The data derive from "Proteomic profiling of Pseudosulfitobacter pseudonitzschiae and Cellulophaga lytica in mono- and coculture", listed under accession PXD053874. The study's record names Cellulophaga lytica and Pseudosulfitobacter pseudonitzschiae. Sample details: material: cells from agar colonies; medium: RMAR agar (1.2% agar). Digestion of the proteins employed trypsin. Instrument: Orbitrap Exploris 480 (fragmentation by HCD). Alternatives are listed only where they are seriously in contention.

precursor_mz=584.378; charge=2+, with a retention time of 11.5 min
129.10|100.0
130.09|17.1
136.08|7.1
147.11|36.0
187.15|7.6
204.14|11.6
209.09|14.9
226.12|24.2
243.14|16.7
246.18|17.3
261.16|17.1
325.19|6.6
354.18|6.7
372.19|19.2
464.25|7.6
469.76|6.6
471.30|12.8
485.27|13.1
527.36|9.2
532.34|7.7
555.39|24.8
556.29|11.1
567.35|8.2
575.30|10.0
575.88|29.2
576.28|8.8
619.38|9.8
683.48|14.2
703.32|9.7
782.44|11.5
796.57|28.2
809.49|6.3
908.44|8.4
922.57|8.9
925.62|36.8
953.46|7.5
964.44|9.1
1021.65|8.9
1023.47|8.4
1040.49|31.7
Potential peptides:
1) NKELKPVIVK - 0.99
Molecular formula: C54H98N14O14; Taxon: Cellulophaga lytica; Precursor neutral mass: 1166.741 Da
Ion assignments:
y1-H2O: 129.10
y1-NH3: 130.09
y1: 147.11
b2-NH3: 226.12
b2: 243.14
y2: 246.18
b3-H2O: 354.18
b3: 372.19
b4: 485.27
y9++: 527.36
y5: 555.39
y6: 683.48
y7: 796.57
b7: 809.49
b8: 922.57
y8: 925.62
b9: 1021.65